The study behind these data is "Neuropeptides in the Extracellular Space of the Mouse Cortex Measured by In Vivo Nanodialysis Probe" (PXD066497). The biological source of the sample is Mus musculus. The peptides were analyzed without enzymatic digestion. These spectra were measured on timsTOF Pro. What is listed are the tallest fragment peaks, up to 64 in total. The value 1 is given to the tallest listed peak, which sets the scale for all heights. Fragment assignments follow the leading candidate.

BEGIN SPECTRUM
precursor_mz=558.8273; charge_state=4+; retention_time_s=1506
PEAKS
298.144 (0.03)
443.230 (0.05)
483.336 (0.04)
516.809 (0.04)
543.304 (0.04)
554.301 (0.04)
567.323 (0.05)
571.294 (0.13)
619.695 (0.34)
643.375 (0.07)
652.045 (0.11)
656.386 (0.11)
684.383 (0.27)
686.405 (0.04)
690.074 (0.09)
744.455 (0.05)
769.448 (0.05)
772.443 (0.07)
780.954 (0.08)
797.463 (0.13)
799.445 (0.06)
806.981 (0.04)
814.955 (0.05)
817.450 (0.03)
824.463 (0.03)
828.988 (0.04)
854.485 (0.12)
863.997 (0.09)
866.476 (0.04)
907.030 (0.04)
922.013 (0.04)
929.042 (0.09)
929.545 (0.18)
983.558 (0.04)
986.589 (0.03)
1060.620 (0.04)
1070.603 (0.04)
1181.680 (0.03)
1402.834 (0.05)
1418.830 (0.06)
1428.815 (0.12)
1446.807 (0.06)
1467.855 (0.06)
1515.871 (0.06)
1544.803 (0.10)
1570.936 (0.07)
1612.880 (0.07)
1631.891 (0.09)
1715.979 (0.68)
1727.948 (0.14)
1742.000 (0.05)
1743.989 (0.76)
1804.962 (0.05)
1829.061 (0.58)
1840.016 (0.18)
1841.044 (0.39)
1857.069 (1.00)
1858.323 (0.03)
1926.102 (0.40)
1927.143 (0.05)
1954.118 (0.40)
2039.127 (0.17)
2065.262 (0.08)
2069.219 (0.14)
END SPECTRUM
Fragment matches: {"1857.069": "b16", "1743.989": "b15", "1954.118": "b17", "619.695": "b16(3+)", "684.383": "b5", "929.545": "b16(2+) M+1", "797.463": "b6", "571.294": "b4", "854.485": "b7", "1428.815": "b12-H2O", "652.045": "b17(3+)", "656.386": "a5", "929.042": "b16(2+)", "863.997": "b15-NH3(2+)", "1612.880": "b14-H2O", "772.443": "b13(2+)", "1446.807": "b12", "1418.830": "a12", "543.304": "a4", "1181.680": "b10"}
Candidate: (ac)-MLRQILGQAKKHPSLIPLF (99%)
Mods: acetylation on the N-terminus; Theoretical neutral mass: 2231.2976 Da; Precursor mass error: -7.9 ppm; Matched intensity: 48%; Residues whose order the peaks leave open: M1-Q4, Q8-K10, K11-H12, S14-L15, L18-F19